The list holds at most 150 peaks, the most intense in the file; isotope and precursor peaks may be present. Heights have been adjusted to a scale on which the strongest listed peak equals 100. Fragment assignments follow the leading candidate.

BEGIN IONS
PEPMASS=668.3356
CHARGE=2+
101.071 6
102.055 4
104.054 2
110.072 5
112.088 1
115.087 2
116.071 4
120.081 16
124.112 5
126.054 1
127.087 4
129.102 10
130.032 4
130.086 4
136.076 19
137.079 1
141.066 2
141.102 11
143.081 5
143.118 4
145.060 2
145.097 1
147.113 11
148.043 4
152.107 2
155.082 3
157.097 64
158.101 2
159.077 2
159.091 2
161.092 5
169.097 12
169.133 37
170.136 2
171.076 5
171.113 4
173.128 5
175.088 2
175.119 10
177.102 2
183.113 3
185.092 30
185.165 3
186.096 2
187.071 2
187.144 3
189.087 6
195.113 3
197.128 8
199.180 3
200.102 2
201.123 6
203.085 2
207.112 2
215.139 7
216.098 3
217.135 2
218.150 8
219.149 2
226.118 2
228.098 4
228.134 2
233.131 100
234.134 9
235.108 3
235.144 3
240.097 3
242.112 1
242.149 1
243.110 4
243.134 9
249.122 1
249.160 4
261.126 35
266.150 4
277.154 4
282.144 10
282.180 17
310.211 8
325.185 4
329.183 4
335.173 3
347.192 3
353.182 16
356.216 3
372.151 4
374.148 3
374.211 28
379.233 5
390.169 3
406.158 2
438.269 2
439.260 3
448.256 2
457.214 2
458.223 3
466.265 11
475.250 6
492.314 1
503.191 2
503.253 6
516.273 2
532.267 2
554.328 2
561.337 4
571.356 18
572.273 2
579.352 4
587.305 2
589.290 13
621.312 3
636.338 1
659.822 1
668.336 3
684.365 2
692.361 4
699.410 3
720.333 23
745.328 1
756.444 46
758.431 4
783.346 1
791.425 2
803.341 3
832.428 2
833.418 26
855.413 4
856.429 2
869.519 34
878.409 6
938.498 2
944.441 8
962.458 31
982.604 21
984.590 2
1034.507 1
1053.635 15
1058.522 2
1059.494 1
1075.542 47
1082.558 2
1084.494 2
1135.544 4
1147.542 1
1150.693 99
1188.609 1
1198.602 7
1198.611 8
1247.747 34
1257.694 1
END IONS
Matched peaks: 233.131 a2 | 1075.542 y9 | 261.126 b2 | 962.458 y8 | 374.211 b3 | 833.418 y7 | 720.333 y6 | 589.290 y5 | 147.113 y1 | 129.102 y1-18 | 234.134 a2 iso1 | 197.128 b2-64 | 310.211 b3-64 | 944.441 y8-18 | 218.150 y2 | 503.253 b4 | 201.123 y2-17 | 101.071 imm(Q) | 475.250 y4 | 329.183 y3-18 | 102.055 imm(E) | 130.086 y1-17 | 372.151 internal NQE | 458.223 y4-17 | 347.192 y3 | 374.148 internal MNQ | 356.216 internal ILE | 668.336 prec^2 | 503.191 internal MNQE | 572.273 y5-17 | 104.054 imm(M) | 1058.522 y9-17 | 659.822 prec-17^2 | 636.338 prec-64^2
Best match: M[Oxidation]ILEIMNQEAK
Est. probability: 99%
Other candidates: -
Theoretical neutral mass: 1334.6574 Da; Precursor error: -0.6 ppm; Share of listed intensity explained: 35%; Bond coverage: 9 of 10; From protein: Insulin-like growth factor 2 mRNA-binding protein 1 (igf2bp1, Q08CK7); Observed mass: 1334.657 Da; Residues whose order the peaks leave open: M1-I2

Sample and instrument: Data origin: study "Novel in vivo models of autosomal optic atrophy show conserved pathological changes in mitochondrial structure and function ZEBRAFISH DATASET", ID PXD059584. The biological source of the sample is Danio rerio. The study tests how loss of Opa1, the gene behind autosomal optic atrophy, affects mitochondrial proteins in vivo, using zebrafish opa1 crispant larvae. Heads of opa1 crispant and buffer-injected control larvae at about 123 hours post fertilisation were compared by label-free proteomics. Sample conditions: material: larval heads. Protein digestion was performed with trypsin. Analysis was carried out on Q Exactive. Fragment peaks have been charge-reduced to 1+ wherever their charge could be determined.